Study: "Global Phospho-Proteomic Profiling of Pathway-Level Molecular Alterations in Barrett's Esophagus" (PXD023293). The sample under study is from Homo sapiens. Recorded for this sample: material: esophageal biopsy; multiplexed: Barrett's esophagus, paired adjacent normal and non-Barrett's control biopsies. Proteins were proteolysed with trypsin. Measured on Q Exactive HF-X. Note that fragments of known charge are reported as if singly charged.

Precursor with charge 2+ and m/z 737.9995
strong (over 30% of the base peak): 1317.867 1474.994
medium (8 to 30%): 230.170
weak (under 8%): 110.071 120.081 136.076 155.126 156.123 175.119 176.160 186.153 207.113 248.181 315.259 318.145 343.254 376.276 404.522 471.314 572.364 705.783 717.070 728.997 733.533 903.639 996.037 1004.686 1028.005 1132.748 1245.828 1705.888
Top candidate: (+229.16)-IQTGLK(+229.16)K(+229.16)
Posterior probability: 90%
Calculated monoisotopic mass: 1473.9851 Da
Matched intensity: 69%
Cleavages seen: 5 of 6
Protein: Ras GTPase-activating-like protein IQGAP1 (IQGAP1, P46940)
Order not shown by the fragments: G4-L5
Fragment assignments:
230.170: cleaved tag
315.259: a1
343.254: b1
376.276: y1
471.314: b2
572.364: b3
728.997: precursor-H2O 2+
733.533: y2
903.639: y4
1004.686: y5
1132.748: y6
1474.994: precursor